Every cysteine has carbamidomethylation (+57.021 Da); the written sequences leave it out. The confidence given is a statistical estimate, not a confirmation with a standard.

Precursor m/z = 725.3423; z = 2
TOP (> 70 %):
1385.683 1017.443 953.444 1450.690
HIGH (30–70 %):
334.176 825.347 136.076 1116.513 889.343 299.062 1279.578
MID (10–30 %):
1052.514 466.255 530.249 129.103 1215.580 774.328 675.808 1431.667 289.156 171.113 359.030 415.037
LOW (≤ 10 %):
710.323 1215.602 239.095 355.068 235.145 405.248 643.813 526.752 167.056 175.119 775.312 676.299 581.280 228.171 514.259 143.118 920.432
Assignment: VAYVKDEDHM(ox)AR
Confidence: 0.99
Modified residues: oxidation on M10
Theoretical neutral mass: 1448.6718 Da
Mass error: -1.2 ppm
Bonds covered: 8 of 11
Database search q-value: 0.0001
Observed mass: 1448.670 Da
Annotation:
1017.44,y8
953.44,y8-CH4SO
334.18,b3
825.35,y7-CH4SO
136.08,imm. Y
1116.51,y9
889.34,y7
1279.58,y10
1052.51,y9-CH4SO
466.26,y4-CH4SO
530.25,y4
1215.58,y10-CH4SO
774.33,y6
675.81,y11++
171.11,b2
710.32,y6-CH4SO
643.81,y11-CH4SO++
175.12,y1
581.28,y5-CH4SO
228.17,int(VK)
143.12,a2
920.43,b8

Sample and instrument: The study's record names Spodoptera frugiperda and Trichoplusia ni. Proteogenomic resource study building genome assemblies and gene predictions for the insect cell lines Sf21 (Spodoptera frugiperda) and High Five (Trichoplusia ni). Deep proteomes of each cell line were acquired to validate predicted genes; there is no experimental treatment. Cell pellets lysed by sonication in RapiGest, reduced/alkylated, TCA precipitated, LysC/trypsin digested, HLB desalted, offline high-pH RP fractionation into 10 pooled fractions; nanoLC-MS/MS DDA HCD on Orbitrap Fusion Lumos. Experimental condition: strain: High Five; material: cells; extract: tryptic peptides, high pH reversed-phase prefractionated; method: MaxQuant Andromeda peak list, HCD FTMS. The protease used was trypsin. Where isotope peaks gave a fragment's charge, it was converted to its singly charged m/z.